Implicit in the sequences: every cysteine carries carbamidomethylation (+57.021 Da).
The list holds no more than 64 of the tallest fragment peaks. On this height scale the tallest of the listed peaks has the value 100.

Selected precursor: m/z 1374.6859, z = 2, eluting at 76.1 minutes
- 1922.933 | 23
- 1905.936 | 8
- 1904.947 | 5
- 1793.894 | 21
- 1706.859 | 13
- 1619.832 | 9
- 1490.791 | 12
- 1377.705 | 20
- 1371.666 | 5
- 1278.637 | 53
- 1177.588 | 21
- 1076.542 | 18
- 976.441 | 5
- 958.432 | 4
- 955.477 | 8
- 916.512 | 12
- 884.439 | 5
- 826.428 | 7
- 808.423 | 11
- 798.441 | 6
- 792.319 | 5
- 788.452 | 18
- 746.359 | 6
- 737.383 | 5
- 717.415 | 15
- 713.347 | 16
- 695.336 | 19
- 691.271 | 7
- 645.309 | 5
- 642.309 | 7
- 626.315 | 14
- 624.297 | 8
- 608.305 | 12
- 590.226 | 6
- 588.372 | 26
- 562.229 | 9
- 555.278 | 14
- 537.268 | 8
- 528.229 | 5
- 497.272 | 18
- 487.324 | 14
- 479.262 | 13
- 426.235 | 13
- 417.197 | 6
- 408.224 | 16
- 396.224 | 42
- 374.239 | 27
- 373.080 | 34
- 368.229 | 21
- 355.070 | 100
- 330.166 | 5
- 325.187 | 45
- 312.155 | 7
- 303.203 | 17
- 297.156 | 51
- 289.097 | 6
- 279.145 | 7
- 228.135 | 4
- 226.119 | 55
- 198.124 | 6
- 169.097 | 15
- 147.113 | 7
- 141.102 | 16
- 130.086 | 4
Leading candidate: APQVTESIESSELVTTCQAETLAGVK 99%
Monoisotopic mass: 2747.3535 Da | Precursor mass error: +1.4 ppm | Backbone bonds with an ion: 23 of 25 | Neutral mass: 2747.357 Da | Order not fixed by the main ion series: A1-P2, G24-V25
Fragment matches: 226.119 -> internal PQ; 1278.637 -> y12; 297.156 -> b3; 325.187 -> internal PQV; 396.224 -> b4; 374.239 -> y4; 588.372 -> y6; 1922.933 -> y18; 1793.894 -> y17; 368.229 -> a4; 1177.588 -> y11; 1377.705 -> y13; 695.336 -> b7-18; 1076.542 -> y10; 497.272 -> b5; 788.452 -> y8; 303.203 -> y3; 713.347 -> b7; 141.102 -> a2; 717.415 -> y7; 169.097 -> b2; 626.315 -> b6; 555.278 -> internal PQVTE; 487.324 -> y5; 1706.859 -> y16; 426.235 -> internal PQVT; 479.262 -> b5-18; 916.512 -> y9; 1490.791 -> y14; 608.305 -> b6-18; 808.423 -> b8-18; 1619.832 -> y15; 955.477 -> b9; 279.145 -> b3-18; 642.309 -> internal PQVTES; 147.113 -> y1; 312.155 -> internal VTE-18; 826.428 -> b8; 798.441 -> a8; 198.124 -> internal PQ-28; 417.197 -> internal VTES; 289.097 -> internal CQ; 1371.666 -> b13; 737.383 -> y14-17^2; 330.166 -> internal VTE; 130.086 -> y1-17; 228.135 -> internal QV

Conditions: The sample was obtained from Homo sapiens. Recorded for this sample: clinical group: histologically normal; time: fetal; material: ovary; extract: SDS-PAGE gel protein fractionation; method: gel fractionation, LTQ Orbitrap Velos; fraction: 03. The sample was digested using trypsin. Precursor fragmentation: HCD.